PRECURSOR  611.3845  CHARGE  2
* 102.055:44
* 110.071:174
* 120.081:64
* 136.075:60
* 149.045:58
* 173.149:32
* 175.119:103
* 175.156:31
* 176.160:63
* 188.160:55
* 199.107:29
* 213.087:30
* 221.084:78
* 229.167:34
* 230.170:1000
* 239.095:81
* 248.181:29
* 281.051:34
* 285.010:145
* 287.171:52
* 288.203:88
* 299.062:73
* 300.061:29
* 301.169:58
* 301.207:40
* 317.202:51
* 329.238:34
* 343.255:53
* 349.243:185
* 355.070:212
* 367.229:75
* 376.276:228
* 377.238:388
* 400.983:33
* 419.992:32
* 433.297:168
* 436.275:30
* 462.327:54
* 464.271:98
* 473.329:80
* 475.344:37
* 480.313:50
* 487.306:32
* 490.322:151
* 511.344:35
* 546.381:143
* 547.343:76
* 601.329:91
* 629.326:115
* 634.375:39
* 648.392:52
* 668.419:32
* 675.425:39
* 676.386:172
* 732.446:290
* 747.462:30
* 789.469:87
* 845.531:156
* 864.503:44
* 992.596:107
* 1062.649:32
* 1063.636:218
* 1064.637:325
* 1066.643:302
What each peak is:
mz,ion
376.276,y1 +K[TMT6plex]
433.297,y2 +G
546.381,y3 +L
675.425,y4 +E
732.446,y5 +G
845.531,y6 +I
377.238,b1 +[TMT6plex]-F
490.322,b2 +I
547.343,b3 +G
676.386,b4 +E
789.469,b5 +L
349.243,a1
462.327,a2
648.392,a4
102.055,imm(E)
120.081,imm(F)
230.170,tag ion
Candidate peptides:
1. [TMT6plex]-FIGELGK[TMT6plex], confident, 99%
Modifications: a TMT 6/10/11-plex tag on the N-terminus and a TMT 6/10/11-plex tag on K7
Calculated mass: 1220.7535 Da
Error: +0.8 ppm
Matched intensity: 48%
Precursor neutral mass: 1220.754 Da

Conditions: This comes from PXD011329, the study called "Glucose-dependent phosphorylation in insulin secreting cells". The sample under study is from Rattus norvegicus. Experimental condition: strain: INS-1E; material: cell lysate; medium: Krebs-Ringer bicarbonate HEPES buffer; multiplexed conditions: high glucose 16.7 mM and low glucose 2.5 mM at 5, 30 and 60 min. Proteins were subjected to digestion with trypsin. Instrument of acquisition: LTQ Orbitrap Elite.